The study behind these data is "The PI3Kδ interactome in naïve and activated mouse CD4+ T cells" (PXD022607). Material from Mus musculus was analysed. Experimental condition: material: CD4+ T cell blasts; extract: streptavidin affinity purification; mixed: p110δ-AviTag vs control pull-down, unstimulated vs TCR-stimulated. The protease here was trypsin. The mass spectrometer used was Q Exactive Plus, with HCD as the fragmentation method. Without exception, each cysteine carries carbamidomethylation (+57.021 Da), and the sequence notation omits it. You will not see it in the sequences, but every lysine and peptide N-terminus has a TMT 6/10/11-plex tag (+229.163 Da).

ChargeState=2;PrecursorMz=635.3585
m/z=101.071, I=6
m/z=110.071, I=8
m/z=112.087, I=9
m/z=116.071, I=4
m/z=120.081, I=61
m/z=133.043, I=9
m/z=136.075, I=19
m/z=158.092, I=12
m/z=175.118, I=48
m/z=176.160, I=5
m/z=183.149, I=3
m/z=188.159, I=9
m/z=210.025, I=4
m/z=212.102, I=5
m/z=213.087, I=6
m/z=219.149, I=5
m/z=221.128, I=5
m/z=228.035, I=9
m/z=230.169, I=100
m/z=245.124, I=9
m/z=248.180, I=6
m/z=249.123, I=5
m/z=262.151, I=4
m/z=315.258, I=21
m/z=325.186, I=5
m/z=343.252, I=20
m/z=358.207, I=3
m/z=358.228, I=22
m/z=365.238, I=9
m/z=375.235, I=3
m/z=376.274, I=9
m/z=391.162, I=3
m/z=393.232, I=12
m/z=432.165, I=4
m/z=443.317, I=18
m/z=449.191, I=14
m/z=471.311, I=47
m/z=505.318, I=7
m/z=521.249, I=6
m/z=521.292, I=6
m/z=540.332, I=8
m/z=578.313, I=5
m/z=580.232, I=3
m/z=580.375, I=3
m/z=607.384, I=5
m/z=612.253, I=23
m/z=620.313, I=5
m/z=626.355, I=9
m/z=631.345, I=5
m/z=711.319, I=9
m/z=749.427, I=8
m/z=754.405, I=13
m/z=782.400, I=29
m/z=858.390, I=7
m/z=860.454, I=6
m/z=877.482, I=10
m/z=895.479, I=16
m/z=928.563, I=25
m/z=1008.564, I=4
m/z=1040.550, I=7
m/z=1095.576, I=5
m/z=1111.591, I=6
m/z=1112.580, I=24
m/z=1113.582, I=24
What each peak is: Q immonium = 101.071 | R-NH3 immonium = 112.087 | F immonium = 120.081 | Y immonium = 136.075 | y1-NH3 = 158.092 | y1 = 175.118 | cleaved tag = 230.169 | y2-NH3 = 245.124 | y2 = 262.151 | y3-NH3 = 358.207 | a1 = 365.238 | y3 = 375.235 | b1 = 393.232 | b2 = 521.292 | b3 = 578.313 | parent-H2O++ = 626.355 | y7 = 749.427 | a5 = 754.405 | b5 = 782.400 | y8-NH3 = 860.454 | y8 = 877.482 | b6 = 895.479 | b7 = 1008.564
Top candidate: YQGGFLISR
Confidence in the match: 0.99
PTMs: only the fixed ones
Formula: C56[13C]4H93N14[15N]O15
Calculated monoisotopic mass: 1268.7080 Da
Precursor mass error: -4.4 ppm
Matched intensity: 49%
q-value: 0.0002
Protein: Puromycin-sensitive aminopeptidase (Npepps, Q11011)
Residues the ladder does not order: G4-F5